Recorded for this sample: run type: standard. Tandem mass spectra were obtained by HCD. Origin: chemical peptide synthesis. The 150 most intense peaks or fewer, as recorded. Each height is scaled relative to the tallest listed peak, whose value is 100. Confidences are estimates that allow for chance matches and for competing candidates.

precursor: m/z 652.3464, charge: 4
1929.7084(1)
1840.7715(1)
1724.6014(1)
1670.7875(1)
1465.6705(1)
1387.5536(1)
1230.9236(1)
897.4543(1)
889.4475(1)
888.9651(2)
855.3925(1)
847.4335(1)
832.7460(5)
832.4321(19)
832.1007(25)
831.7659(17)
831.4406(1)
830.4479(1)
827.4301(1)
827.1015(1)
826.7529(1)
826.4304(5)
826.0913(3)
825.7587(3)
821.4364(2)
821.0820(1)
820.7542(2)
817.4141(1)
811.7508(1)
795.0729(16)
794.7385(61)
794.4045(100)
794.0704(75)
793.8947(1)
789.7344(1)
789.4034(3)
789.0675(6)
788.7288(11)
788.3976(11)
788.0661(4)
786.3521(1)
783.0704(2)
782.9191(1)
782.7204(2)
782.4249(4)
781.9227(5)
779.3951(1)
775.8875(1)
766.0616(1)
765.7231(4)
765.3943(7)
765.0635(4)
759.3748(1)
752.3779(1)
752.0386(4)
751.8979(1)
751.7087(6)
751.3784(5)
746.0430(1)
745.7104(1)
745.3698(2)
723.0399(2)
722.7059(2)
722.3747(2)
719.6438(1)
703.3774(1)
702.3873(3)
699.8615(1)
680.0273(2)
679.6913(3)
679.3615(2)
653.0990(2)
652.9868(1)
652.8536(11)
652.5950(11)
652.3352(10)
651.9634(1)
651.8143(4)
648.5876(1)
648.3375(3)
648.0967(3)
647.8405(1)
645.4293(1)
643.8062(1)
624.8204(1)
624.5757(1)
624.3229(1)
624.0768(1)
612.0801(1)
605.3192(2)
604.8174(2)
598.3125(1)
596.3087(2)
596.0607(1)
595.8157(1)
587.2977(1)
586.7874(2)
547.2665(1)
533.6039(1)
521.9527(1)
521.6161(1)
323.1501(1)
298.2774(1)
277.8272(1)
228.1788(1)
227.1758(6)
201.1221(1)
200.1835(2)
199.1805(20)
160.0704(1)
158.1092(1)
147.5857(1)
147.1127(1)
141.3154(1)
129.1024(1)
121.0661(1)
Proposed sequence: LLSQESRTEPTRPPPSQSSRPQK [99%]
Molecular formula: C109H184N36O38; Theoretical neutral mass: 2605.3572 Da; Mass error: -0.3 ppm; Matched intensity: 74%; Bonds covered: 11 of 22; Neutral mass: 2605.356 Da; Residues the ladder does not order: S6-R7, T8-E9, P10-R12, P13-S16, S18-Q22
Annotation:
mz,ion
129.1024,y1-H2O
147.1127,y1
199.1805,a2
200.1835,a2 M+1
201.1221,int LS
227.1758,b2
228.1788,b2 M+1
521.6161,y14^3+
521.9527,y14^3+ M+1
595.8157,y11-H2O^2+
596.3087,y11-NH3^2+
598.3125,y16^3+
604.8174,y11^2+
605.3192,y11^2+ M+1
624.0768,y22^4+
624.3229,y22^4+ M+1
624.5757,y22^4+ M+2
647.8405,parent-H2O^4+
648.0967,parent-NH3^4+
679.3615,y18^3+
679.6913,y18^3+ M+1
680.0273,y18^3+ M+2
699.8615,b12^2+
702.3873,y6
722.3747,y19^3+
722.7059,y19^3+ M+1
723.0399,y19^3+ M+2
765.0635,y20^3+
765.3943,y20^3+ M+1
765.7231,y20^3+ M+2
766.0616,y20^3+ M+3
781.9227,y14^2+
782.4249,y14^2+ M+1
788.3976,b14-NH3^2+
794.0704,y21^3+
794.4045,y21^3+ M+1
794.7385,y21^3+ M+2
795.0729,y21^3+ M+3
820.7542,b22^3+
821.0820,b22^3+ M+1
830.4479,y7
831.7659,y22^3+
832.1007,y22^3+ M+1
832.4321,y22^3+ M+2
888.9651,b16^2+